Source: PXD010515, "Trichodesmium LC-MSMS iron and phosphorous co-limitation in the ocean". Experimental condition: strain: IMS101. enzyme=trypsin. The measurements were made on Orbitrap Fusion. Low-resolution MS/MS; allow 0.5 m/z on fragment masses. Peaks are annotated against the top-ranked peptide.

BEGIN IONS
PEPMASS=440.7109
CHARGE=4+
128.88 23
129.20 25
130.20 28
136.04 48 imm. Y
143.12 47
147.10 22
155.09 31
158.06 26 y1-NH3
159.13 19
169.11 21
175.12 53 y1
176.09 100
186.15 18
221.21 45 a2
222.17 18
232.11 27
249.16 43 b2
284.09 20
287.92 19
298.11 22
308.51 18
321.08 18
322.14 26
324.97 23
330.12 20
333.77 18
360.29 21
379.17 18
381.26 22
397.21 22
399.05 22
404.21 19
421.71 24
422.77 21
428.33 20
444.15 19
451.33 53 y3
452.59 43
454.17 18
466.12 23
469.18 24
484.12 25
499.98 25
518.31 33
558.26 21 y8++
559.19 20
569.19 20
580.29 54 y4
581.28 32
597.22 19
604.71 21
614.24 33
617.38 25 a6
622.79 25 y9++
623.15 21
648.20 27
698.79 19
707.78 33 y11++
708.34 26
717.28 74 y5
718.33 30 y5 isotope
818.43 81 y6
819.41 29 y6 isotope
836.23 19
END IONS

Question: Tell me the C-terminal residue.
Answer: Residue: arginine (R).

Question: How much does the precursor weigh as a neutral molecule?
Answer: From (m/z − 1.00728) × 4 we get 1758.814 Da.

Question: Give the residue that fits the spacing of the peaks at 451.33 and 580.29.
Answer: The difference is 128.96, which corresponds to glutamate (E), residue mass 129.04.

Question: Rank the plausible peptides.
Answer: FTPGIEC[Carbamidomethyl]HTHEYIR - 0.99

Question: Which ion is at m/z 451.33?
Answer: m/z 451.33: y3, the last 3 residues (YIR), charge 1+.

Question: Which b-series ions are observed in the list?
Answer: b2.

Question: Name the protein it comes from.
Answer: Diaminopimelate decarboxylase (lysA, Q112C4), residues 190 to 203.

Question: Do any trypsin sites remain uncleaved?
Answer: It has none.